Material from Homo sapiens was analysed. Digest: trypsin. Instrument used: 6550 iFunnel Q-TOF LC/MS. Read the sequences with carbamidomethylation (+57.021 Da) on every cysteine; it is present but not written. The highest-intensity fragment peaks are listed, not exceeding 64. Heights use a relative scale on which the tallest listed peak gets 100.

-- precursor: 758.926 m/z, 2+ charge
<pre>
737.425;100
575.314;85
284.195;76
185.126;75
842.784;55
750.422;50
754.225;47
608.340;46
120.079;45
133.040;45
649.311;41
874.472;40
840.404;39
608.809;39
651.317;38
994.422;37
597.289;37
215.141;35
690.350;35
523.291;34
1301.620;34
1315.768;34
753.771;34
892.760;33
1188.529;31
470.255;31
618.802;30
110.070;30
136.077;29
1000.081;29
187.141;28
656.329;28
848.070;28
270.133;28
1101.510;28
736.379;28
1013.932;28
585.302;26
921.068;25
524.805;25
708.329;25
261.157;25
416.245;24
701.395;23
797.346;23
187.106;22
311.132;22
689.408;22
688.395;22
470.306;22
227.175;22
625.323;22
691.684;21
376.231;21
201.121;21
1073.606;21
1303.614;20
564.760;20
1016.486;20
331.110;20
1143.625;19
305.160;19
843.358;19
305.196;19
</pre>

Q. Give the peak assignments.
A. y5 (575.31) | y6 +L (688.40) | y7 +W (874.47) | y8++ +K(carb) (523.29) | b2 +AL (185.13) | b3 +V (284.20) | y10-NH3++ (608.81)

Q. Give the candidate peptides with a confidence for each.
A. ALVSTK(carb)WLAESIR, fairly high, 90%

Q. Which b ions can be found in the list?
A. b2 and b3.

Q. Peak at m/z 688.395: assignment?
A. m/z: 688.395 | Ion: y6 | Description: the last 6 residues (LAESIR), charge 1+